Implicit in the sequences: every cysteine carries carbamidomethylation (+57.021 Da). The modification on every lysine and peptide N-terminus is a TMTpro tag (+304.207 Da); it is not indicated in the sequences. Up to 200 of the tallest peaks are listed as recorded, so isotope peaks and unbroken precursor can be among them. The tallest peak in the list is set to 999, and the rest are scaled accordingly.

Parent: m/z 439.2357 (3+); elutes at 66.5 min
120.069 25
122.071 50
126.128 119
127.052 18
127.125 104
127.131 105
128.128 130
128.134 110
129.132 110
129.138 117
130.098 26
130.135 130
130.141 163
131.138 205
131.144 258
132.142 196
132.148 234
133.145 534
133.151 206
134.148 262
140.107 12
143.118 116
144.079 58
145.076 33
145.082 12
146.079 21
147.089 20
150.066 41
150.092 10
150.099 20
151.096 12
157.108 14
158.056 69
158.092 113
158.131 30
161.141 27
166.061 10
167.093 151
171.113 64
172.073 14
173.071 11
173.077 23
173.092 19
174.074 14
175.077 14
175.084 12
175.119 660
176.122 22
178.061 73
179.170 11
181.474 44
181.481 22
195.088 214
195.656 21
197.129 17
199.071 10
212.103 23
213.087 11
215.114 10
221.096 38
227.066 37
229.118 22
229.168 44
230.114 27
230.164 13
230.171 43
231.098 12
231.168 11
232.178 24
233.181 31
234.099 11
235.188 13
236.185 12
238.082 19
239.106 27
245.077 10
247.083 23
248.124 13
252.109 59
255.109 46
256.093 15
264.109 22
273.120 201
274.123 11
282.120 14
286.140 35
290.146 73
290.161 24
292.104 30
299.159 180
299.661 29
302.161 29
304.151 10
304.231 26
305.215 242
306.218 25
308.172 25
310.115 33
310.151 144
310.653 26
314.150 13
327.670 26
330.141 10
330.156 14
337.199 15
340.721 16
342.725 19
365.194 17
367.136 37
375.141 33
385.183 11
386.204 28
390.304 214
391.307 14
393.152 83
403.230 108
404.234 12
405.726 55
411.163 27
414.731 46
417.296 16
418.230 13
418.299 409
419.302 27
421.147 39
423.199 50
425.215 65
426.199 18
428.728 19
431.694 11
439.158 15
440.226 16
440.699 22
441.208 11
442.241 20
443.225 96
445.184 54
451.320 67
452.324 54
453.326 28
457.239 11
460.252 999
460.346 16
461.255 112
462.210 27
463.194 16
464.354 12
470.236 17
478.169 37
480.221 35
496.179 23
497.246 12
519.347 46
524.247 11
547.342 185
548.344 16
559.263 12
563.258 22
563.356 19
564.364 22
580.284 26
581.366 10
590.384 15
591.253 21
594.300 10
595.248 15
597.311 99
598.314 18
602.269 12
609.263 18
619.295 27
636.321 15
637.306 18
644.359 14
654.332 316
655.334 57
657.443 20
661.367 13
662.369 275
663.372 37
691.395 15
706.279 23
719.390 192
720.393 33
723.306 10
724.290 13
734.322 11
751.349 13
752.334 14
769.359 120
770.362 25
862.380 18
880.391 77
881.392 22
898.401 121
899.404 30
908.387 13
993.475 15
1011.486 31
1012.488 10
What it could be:
1) LEN(deam)GHGLDR [99%]
PTMs: deamidation on N3; Theoretical neutral mass: 1314.6853 Da; Precursor mass error: +0.0 ppm; Matched intensity: 76%; Cleavages seen: 8 of 8
Annotated peaks:
mz,ion
175.119,y1 +R
290.146,y2 +D
403.230,y3 +L
460.252,y4 +G
597.311,y5 +H
299.159,y5^2
654.332,y6 +G
327.670,y6^2
769.359,y7 +N(deam)
385.183,y7^2
898.401,y8 +E
418.299,b1 +L
547.342,b2 +E
662.369,b3 +N(deam)
719.390,b4 +G
428.728,b5^2 +H
457.239,b6^2 +G
157.108,y1-H2O
158.092,y1-NH3
273.120,y2-NH3
386.204,y3-NH3
442.241,y4-H2O
443.225,y4-NH3
580.284,y5-NH3
636.321,y6-H2O
637.306,y6-NH3
751.349,y7-H2O
752.334,y7-NH3
880.391,y8-H2O
644.359,b3-H2O
390.304,a1
519.347,a2
691.395,a4
143.118,int. GL-CO
167.093,int. GH-CO
171.113,int. GL
195.088,int. GH
227.066,int. EN(deam)-H2O
229.118,int. LD
245.077,int. EN(deam)
252.109,int. GHG
286.140,int. GLD
308.172,int. HGL
310.115,int. N(deam)GH
365.194,int. GHGL
367.136,int. N(deam)GHG
423.199,int. HGLD
439.158,int. EN(deam)GH
305.215,tag ion
126.128,reporter
127.125,reporter
127.131,reporter
128.128,reporter
128.134,reporter
129.132,reporter
129.138,reporter
130.135,reporter
130.141,reporter
131.138,reporter
131.144,reporter
132.142,reporter
132.148,reporter
133.145,reporter
133.151,reporter
134.148,reporter
176.122,y1+i
274.123,y2-NH3+i
299.661,y5^2+i
306.218,tag ion+i
391.307,a1+i
404.234,y3+i
419.302,b1+i
461.255,y4+i
548.344,b2+i
598.314,y5+i
655.334,y6+i
663.372,b3+i
720.393,b4+i
770.362,y7+i
881.392,y8-H2O+i
899.404,y8+i

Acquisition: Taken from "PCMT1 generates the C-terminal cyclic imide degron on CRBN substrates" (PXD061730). Organisms in this study: Homo sapiens and Mus musculus. Experimental condition: run type: fraction series; material: hippocampus; tmt channels: wild type and Crbn knockout mice (4 each); fraction: 10. Digestion protease: trypsin. Mass spectrometer Orbitrap Eclipse, fragmentation HCD.